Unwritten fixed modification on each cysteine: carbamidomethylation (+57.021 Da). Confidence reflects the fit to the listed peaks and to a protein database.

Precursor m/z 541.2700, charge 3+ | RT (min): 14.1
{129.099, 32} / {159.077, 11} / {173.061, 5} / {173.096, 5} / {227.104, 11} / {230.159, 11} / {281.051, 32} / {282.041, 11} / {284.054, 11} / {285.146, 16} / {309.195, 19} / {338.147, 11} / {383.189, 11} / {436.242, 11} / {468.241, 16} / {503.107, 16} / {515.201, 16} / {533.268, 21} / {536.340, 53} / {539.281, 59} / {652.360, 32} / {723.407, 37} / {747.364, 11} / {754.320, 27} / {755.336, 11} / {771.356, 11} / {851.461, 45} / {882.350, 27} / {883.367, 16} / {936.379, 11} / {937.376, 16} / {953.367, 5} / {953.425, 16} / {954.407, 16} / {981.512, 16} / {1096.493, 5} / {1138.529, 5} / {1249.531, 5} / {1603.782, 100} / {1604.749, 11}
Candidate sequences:
1. QGTFHAEQAIAYGTK (prob. 90%)
Molecular formula: C72H108N20O23
Mass error: -0.9 ppm
Explained intensity: 36%
Bond coverage: 6 of 14
Residues whose order the peaks leave open: G2-E7, Y12-K15
Peak labels:
y5 539.281
y8 851.461
y7 723.407
y6 652.360
b7-NH3 754.320
b10-H2O++ 533.268
y4 468.241
b9-NH3 953.425
internal HAE 338.147
y14++ 747.364
b7 771.356

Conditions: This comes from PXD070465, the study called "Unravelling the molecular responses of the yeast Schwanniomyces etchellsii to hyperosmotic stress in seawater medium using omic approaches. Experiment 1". Sample conditions: organism: Schwanniomyces etchellsii; strain: CECT 11406; material: yeast cells. Proteins were cut into peptides with trypsin. Tandem mass spectra were obtained on TripleTOF 6600+.